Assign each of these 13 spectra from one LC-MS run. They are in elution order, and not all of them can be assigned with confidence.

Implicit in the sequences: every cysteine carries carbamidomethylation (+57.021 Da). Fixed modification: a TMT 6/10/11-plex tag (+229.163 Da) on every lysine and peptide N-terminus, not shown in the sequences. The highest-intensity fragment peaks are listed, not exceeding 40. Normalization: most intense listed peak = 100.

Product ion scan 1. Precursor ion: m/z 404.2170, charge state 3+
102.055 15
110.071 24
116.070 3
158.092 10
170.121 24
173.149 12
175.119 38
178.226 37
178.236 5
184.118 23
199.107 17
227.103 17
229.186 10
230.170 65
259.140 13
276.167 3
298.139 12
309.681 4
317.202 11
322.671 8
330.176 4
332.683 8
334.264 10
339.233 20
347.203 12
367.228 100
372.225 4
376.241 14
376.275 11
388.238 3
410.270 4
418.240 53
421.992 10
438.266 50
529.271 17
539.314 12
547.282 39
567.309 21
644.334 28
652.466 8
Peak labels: 175.119 (y1 +R), 276.167 (y2 +T), 347.203 (y3 +A), 418.240 (y4 +A), 547.282 (y5 +E), 644.334 (y6 +P), 322.671 (y6++), 367.228 (b1 +H), 184.118 (b1++), 438.266 (b2 +A), 567.309 (b3 +E), 332.683 (b4++ +P), 158.092 (y1-NH3), 259.140 (y2-NH3), 330.176 (y3-NH3), 529.271 (y5-H2O), 339.233 (a1), 410.270 (a2), 539.314 (a3), 199.107 (internal EP-CO), 227.103 (internal EP), 298.139 (internal AEP), 102.055 (immonium E), 110.071 (immonium H), 230.170 (tag ion)
Best match: HAEPEAATR (0.99)
Modifications: only the fixed ones
Calculated monoisotopic mass: 1209.6305 Da
From protein: RCG20382 (rCG_20382, A6JGE0)

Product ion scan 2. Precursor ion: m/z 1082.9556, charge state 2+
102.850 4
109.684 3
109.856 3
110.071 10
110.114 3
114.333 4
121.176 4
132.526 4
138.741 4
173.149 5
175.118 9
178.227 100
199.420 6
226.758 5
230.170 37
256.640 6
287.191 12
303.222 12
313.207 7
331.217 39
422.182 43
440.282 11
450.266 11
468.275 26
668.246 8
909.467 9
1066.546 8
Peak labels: 175.118 (y1 +R), 422.182 (y3 +SC), 668.246 (y5 +MD), 331.217 (b1 +T), 468.275 (b2 +H), 450.266 (b2-H2O), 303.222 (a1), 440.282 (a2), 110.071 (immonium H), 230.170 (tag ion)
Best match: THPNNM(+15.99)EGQQDMDSCR (0.85)
Modifications: oxidation on M6
Calculated monoisotopic mass: 2163.8935 Da

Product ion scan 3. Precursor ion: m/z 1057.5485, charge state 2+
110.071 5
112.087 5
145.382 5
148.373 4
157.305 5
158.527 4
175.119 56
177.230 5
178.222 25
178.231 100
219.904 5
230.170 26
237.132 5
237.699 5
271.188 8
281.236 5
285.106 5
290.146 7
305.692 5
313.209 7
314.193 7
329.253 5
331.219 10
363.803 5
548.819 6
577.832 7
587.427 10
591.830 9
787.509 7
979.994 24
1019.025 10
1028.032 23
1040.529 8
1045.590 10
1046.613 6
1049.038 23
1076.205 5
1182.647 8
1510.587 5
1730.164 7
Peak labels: 175.119 (y1 +R), 331.219 (y2 +R), 587.427 (b1 +K), 787.509 (b3 +AE), 1045.590 (b5 +EE), 1182.647 (b6 +H), 591.830 (b6++), 313.209 (y2-H2O), 314.193 (y2-NH3), 1049.038 (precursor-NH3++), 110.071 (immonium H), 112.087 (immonium R-NH3), 230.170 (tag ion)
Best match: KAEEEHVEEEDRR (0.99)
Modifications: only the fixed ones
Calculated monoisotopic mass: 2113.0806 Da

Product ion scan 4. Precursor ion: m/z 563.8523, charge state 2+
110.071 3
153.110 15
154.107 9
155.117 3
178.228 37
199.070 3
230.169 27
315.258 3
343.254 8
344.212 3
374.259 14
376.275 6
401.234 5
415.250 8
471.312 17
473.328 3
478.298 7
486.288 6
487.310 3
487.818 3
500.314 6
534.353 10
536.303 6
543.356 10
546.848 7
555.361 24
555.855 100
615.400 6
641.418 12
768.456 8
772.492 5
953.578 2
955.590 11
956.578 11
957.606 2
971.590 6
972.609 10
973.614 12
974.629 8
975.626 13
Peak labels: 376.275 (y1 +K), 641.418 (y4 +PPA), 344.212 (b1 +N), 415.250 (b2 +A), 486.288 (b3 +A), 230.169 (tag ion)
Best match: NAAPPAK (0.35)

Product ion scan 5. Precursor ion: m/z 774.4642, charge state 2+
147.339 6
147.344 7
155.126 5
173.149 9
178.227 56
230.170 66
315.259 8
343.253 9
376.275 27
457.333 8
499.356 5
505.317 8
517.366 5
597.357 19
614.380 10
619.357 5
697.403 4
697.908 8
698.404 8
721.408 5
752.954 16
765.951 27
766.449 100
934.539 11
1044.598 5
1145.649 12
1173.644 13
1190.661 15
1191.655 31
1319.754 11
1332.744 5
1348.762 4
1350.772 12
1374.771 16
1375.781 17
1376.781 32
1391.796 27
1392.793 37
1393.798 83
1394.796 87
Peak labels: 376.275 (y1 +K), 505.317 (y2 +E), 619.357 (y3 +N), 934.539 (y6 +TLT), 343.253 (b1 +L), 499.356 (b2 +R), 614.380 (b3 +D), 597.357 (b3-NH3), 698.404 (b4-NH3), 315.259 (a1), 765.951 (precursor-NH3++), 230.170 (tag ion)
Best match: LRDTLTNEK (0.99)
Modifications: only the fixed ones
Calculated monoisotopic mass: 1546.9085 Da
From protein: Calcyclin-binding protein (Cacybp, Q6AYK6)

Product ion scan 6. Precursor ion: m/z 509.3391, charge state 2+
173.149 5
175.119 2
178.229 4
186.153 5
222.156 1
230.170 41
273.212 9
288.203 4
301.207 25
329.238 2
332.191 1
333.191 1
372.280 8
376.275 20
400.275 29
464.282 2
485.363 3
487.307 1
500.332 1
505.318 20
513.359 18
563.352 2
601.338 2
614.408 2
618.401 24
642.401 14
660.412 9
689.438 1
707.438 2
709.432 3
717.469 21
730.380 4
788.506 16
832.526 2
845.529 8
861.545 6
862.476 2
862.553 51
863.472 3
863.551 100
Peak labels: none
Best match: no peptide assigned

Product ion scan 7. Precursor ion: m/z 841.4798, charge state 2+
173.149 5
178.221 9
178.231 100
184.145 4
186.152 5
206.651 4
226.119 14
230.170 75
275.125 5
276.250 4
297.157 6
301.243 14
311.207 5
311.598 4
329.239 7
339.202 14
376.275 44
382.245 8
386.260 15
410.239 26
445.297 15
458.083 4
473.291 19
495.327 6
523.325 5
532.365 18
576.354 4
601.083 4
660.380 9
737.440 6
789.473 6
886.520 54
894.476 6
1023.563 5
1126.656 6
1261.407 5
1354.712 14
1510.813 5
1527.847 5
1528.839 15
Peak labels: none
Best match: unassigned

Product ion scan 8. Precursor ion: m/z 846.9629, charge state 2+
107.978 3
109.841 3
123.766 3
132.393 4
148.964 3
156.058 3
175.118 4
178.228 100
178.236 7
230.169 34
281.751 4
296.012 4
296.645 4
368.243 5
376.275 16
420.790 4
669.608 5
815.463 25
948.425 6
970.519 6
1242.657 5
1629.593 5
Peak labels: none
Best match: none found

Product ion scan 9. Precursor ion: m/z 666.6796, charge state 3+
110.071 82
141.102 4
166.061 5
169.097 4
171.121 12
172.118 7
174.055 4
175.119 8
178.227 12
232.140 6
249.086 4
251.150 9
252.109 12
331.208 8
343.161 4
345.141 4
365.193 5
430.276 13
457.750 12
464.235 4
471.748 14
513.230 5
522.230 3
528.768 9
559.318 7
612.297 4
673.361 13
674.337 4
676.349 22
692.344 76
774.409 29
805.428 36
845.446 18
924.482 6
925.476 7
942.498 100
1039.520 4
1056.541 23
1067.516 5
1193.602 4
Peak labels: none
Best match: unidentified

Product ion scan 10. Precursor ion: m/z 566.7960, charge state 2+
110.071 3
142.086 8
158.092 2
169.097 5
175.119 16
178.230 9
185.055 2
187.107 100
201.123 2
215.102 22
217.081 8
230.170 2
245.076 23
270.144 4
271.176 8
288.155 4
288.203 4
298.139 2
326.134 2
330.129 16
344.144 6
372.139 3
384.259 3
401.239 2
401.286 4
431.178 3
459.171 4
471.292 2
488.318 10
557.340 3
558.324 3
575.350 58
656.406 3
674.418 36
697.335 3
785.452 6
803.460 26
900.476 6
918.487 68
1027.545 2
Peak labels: none
Best match: unidentified

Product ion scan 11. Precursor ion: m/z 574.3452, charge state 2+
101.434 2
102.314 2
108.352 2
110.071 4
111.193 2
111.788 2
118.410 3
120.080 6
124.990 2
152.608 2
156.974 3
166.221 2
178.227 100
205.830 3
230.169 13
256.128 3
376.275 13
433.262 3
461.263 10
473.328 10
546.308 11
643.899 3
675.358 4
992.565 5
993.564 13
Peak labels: none
Best match: not identified

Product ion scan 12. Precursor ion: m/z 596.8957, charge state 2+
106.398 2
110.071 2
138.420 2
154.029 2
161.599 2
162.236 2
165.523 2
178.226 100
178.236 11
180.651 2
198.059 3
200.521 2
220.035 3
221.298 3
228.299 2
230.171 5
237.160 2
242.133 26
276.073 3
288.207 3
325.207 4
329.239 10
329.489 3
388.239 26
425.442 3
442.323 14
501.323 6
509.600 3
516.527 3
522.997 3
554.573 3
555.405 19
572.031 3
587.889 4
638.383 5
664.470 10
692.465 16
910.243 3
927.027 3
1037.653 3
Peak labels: 288.207 (y2 +LR), 501.323 (y4 +RG), 329.239 (b1 +V), 442.323 (b2 +L), 692.465 (b4 +HL), 664.470 (a4), 587.889 (precursor-H2O++), 110.071 (immonium H), 230.171 (tag ion)
Best match: VLHLRGLR (0.35)

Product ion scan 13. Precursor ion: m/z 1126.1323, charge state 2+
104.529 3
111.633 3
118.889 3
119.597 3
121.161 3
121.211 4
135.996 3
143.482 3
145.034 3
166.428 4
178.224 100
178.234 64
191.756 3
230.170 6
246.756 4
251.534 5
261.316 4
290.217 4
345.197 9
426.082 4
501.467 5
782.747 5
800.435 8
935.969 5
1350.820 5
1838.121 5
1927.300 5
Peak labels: none
Best match: none found

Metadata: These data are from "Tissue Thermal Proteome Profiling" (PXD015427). Origin (species): Rattus norvegicus. Thermal proteome profiling is applied to tissues from animals dosed with the histone deacetylase inhibitor panobinostat, and to whole blood, to map proteome-wide thermal stability and organ-specific target and off-target engagement. Samples heated across a temperature range are multiplexed with TMT10 labels, so each run holds several temperature points. The digestion used trypsin. Instrument: Q Exactive; fragmentation: HCD.